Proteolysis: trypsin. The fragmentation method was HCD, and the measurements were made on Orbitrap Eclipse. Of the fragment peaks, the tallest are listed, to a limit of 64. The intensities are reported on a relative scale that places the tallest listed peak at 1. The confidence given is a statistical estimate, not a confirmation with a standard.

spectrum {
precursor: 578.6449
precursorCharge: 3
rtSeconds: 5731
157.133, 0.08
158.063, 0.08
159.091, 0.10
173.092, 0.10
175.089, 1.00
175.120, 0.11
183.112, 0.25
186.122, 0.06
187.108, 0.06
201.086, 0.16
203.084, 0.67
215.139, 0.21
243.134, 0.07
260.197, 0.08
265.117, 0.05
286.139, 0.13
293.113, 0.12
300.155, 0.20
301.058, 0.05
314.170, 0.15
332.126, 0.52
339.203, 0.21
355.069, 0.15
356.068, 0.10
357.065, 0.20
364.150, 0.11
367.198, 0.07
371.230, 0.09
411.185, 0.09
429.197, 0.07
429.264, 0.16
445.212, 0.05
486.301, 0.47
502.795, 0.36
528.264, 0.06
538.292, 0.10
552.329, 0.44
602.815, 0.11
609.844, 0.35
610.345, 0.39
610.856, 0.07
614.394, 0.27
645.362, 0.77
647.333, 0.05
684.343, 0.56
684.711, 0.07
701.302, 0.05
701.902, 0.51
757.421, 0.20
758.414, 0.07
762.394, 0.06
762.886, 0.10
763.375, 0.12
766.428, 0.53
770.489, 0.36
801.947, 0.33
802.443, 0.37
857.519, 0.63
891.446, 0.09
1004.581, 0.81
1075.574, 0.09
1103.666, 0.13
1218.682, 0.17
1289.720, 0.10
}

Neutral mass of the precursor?
1732.913 Da, from (m/z − 1.00728) × 3.

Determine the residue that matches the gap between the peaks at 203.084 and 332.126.
The spacing of 129.042 matches glutamate (E), whose residue mass is 129.043.

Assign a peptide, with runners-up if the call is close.
MAELADVFSGVKPLTR
Posterior probability: 99%
Close rivals: n/a

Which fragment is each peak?
173.092 = int(AE-CO), 175.089 = a2, 175.120 = y1, 186.122 = y3-H2O++, 201.086 = int(AE), 203.084 = b2, 215.139 = int(LT), 243.134 = int(EL), 286.139 = int(ADV), 300.155 = int(LAD), 314.170 = int(AEL), 332.126 = b3, 429.197 = int(ELAD), 429.264 = y8++, 445.212 = b4, 486.301 = y4, 502.795 = y9++, 552.329 = y10++, 609.844 = y11++, 610.345 = y11++ isotope, 614.394 = y5, 645.362 = y12++, 701.902 = y13++, 757.421 = y14-H2O++, 766.428 = y14++, 770.489 = y7, 801.947 = y15++, 802.443 = y15++ isotope, 857.519 = y8, 1004.581 = y9, 1103.666 = y10, 1218.682 = y11, 1289.720 = y12

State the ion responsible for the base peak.
The peak at m/z 175.089 is assigned to a2, which represents the first 2 residues (MA), charge 1+, minus CO.